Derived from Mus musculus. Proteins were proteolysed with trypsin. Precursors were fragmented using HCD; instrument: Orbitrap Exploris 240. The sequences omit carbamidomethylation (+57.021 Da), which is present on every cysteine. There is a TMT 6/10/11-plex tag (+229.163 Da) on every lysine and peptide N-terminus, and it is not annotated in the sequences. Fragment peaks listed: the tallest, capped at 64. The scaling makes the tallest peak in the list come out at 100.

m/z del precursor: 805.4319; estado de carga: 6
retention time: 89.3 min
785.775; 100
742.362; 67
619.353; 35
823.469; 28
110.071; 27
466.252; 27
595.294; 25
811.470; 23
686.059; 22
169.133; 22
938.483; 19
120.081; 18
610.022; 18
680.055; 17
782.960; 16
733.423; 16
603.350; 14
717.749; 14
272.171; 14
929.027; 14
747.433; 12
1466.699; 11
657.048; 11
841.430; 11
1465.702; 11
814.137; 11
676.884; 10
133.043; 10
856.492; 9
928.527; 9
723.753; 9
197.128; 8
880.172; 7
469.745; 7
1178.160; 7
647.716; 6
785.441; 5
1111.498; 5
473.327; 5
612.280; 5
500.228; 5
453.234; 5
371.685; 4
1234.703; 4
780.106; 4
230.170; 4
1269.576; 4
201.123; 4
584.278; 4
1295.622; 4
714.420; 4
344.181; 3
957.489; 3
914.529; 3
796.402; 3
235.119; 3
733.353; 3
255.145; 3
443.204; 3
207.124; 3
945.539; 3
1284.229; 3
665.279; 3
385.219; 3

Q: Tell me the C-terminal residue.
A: Arginine, written R.

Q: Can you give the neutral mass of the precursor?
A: The m/z less the proton mass (1.00728), all multiplied by 6, is 4826.548 Da.

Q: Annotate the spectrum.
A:
272.171 → y2
466.252 → y4
595.294 → y5
742.362 → y6
371.685 → y6^2
841.430 → y7
938.483 → y8
469.745 → y8^2
1269.576 → y12
1465.702 → y14
733.353 → y14^2
603.350 → b6^2
676.884 → b7^2
733.423 → b8^2
782.960 → b9^2
811.470 → b10^2
928.527 → b12^2
619.353 → b12^3
657.048 → b13^3
686.059 → b14^3
723.753 → b15^3
747.433 → b16^3
1178.160 → b17^2
785.775 → b17^3
1234.703 → b18^2
823.469 → b18^3
1284.229 → b19^2
856.492 → b19^3
880.172 → b20^3
255.145 → y2-NH3
169.133 → internal PV-CO
197.128 → internal PV
201.123 → internal IS
207.124 → internal PH-CO
235.119 → internal PH
344.181 → internal ITE
110.071 → Imm-H
120.081 → Imm-F
133.043 → Imm-C(cam)
230.170 → whole tag
929.027 → b12^2+i
1466.699 → y14+i

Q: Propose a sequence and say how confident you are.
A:
1) FLQDKDFLVGPHISLADLVAITELMHPVGGGCPVFEGHPR, probability 99%

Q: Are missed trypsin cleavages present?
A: Number missed: 1, directly after K5.

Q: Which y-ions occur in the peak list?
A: y2, y4, y5, y6, y7, y8, y12 and y14.

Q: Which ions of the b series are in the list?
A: b6, b7, b8, b9, b10, b12, b13, b14, b15, b16, b17, b18, b19 and b20.